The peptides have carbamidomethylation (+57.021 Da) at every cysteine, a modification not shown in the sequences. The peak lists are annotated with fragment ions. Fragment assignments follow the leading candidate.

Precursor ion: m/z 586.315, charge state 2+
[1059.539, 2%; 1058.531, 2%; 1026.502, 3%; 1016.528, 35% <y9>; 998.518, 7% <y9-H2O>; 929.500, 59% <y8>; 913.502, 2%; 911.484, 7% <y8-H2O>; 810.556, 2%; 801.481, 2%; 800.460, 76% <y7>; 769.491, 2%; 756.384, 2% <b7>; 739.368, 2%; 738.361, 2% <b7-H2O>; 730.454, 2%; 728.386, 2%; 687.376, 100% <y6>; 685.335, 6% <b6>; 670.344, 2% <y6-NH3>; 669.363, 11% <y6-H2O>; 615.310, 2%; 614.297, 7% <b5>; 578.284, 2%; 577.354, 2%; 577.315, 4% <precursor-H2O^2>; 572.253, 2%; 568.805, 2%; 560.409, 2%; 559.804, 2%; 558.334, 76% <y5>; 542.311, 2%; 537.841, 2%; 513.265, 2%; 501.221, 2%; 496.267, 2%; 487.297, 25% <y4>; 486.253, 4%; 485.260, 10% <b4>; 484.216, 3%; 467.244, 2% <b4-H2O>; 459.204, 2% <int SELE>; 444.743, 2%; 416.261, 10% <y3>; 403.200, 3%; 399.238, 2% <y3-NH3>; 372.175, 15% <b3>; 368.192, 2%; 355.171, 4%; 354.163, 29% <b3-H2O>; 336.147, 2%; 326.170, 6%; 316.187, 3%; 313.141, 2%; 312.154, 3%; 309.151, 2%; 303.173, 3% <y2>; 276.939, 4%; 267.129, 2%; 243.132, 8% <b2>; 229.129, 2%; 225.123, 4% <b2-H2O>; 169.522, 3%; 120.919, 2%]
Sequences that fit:
* (ac)-LSELEAALQR (probable)
Mods: acetylation on the N-terminus; Formula: C50H86N14O18; Bond coverage: 8 of 9; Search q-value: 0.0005; Protein's organism: Homo sapiens; Observed mass: 1170.615 Da; Residues the ladder does not order: Q9-R10

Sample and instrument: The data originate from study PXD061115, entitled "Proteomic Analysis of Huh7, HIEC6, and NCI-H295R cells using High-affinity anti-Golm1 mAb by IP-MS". The biological material was derived from Homo sapiens. Sample conditions: strain: HIEC-6; treatment: control IgG pull-down; extract: immunoprecipitation. The proteins had been digested by trypsin. Data were collected on Bruker Daltonics timsTOF series.